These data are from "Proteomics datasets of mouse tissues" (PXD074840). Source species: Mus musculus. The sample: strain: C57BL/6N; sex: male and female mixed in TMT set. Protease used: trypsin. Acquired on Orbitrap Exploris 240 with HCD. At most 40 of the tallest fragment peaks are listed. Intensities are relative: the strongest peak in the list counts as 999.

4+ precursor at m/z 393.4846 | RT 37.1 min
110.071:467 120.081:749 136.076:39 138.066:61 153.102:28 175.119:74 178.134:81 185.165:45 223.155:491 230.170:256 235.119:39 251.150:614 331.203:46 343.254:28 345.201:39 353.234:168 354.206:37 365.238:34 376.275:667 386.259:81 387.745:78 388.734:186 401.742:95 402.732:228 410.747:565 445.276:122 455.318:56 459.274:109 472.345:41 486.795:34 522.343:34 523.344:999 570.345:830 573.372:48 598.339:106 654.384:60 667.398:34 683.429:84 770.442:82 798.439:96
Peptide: HLPK(+229.16)DPMFK(+229.16)
Confidence: 99%
Modified residues: a TMT 6/10/11-plex tag on K4 and a TMT 6/10/11-plex tag on K9
Elemental formula: C68[13C]8H121N15[15N]2O16S
Calculated mass: 1569.9107 Da
Intensity explained: 80%
Bond coverage: 6 of 8
Order taken from the database: H1-L2, P3-K4
Peak labels: imm(H) at 110.07, imm(F) at 120.08, a2 at 223.16, tag ion at 230.17, b2 at 251.15, b4++ at 353.23, y1 at 376.28, b5-H2O++ at 401.74, b5++ at 410.75, internal-PK(+229.16) at 455.32, b6++ at 459.27, y2 at 523.34, internal-PK(+229.16)D at 570.35, y3 at 654.38, internal-PK(+229.16)DP at 667.40, internal-LPK(+229.16)D at 683.43, internal-PK(+229.16)DPM at 798.44